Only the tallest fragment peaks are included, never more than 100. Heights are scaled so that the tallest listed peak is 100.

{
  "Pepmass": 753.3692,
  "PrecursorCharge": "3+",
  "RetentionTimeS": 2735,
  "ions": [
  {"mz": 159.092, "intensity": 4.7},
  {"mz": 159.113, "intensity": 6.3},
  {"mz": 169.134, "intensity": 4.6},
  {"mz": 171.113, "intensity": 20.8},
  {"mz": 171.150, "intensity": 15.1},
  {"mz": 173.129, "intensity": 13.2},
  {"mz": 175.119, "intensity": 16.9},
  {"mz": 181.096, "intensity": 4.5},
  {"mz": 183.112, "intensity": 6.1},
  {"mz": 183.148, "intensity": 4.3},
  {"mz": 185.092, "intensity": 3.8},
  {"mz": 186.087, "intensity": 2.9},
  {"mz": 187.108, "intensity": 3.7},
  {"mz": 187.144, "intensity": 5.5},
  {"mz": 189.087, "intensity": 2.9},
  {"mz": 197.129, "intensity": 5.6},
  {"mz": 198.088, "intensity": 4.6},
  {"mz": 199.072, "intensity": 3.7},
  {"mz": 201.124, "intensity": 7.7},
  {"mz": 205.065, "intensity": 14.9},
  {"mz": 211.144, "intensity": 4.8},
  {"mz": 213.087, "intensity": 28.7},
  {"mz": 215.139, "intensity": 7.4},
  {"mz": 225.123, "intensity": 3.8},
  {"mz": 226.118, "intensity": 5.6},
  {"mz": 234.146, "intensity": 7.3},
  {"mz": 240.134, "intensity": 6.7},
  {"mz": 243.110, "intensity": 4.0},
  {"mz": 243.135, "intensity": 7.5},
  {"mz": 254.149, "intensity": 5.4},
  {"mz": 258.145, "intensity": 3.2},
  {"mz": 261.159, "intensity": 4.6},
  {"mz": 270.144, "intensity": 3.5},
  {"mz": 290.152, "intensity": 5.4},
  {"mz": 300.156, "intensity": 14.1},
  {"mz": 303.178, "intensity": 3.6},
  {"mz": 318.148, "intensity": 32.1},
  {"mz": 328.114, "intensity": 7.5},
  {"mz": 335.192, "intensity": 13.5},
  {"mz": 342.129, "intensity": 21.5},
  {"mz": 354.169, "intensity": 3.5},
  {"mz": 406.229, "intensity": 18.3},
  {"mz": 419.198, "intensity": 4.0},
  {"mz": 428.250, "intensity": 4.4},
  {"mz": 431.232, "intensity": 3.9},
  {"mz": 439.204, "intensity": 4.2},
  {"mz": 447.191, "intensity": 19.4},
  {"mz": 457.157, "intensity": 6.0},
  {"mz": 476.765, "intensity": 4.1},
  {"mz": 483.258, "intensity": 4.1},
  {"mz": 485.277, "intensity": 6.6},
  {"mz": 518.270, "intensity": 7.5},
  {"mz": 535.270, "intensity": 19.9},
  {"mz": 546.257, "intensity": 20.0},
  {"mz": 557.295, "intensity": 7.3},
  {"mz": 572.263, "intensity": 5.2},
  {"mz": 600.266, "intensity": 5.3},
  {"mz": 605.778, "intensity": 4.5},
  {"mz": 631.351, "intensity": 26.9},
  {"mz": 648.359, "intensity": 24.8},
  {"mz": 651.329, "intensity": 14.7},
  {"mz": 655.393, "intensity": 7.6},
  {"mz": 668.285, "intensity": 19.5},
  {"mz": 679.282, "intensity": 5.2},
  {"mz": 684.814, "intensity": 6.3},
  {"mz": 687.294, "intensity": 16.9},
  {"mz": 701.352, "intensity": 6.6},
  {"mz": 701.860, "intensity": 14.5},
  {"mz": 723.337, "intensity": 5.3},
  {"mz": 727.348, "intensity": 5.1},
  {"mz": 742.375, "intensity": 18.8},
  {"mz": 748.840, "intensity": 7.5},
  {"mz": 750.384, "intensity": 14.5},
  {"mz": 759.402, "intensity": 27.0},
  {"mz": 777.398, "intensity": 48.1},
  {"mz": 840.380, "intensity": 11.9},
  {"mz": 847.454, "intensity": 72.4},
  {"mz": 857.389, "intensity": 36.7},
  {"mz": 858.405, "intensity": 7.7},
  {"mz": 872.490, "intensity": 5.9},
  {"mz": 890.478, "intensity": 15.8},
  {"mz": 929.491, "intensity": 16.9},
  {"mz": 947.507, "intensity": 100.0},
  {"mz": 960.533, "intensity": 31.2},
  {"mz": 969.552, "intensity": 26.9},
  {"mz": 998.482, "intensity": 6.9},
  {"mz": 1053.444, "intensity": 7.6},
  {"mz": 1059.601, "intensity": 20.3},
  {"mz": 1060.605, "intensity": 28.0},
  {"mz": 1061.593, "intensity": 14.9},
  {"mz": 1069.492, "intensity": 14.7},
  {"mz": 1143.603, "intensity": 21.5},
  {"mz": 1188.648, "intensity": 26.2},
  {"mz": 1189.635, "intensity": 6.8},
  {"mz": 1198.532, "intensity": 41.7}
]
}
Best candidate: AVKEEGQDPDEIGIELEATSK
Probability: 99%
Other candidates: none
PTMs: none | Elemental formula: C95H156N24O39 | Calculated monoisotopic mass: 2257.0962 Da | Error: -4.6 ppm | Matched intensity: 43% | Cleavages seen: 15 of 20 | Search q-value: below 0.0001 | Protein: Scaffold attachment factor B2 (SAFB2, Q14151) | Protein's organism: Homo sapiens | Neutral mass: 2257.086 Da | Order not fixed by the main ion series: A1-V2, K3-E4, G6-Q7, P9-D10, S20-K21
Peak identities: y(2) = 234.15, y(3) = 335.19, y(4) = 406.23, y(5) = 535.27, y(6) = 648.36, y(7) = 777.40, y(8) = 890.48, y(9) = 947.51, y(10) = 1060.61, y(11) = 1189.64, y(13) 2+ = 701.35, b(2) = 171.11, b(4) = 428.25, b(5) = 557.30, b(7) = 742.38, b(8) = 857.39, b(10) = 1069.49, b(11) = 1198.53, b(13) 2+ = 684.81, y(3)-H2O 2+ = 159.09, y(7)-H2O = 759.40, y(9)-H2O = 929.49, b(5)-H2O 2+ = 270.14, b(8)-NH3 = 840.38, int. EIG = 300.16, int. DPD = 328.11, int. PDE = 342.13, int. DPDE = 457.16

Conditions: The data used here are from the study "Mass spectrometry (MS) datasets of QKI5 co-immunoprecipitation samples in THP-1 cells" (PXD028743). The analysed material came from Homo sapiens. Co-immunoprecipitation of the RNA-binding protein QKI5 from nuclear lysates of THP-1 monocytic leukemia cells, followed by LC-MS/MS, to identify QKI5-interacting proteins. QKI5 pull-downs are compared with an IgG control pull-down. Experimental condition: strain: THP-1; material: nuclear lysate; treatment: anti-QKI5 immunoprecipitation. Enzyme used for proteolysis: trypsin. These are HCD spectra acquired on Q Exactive.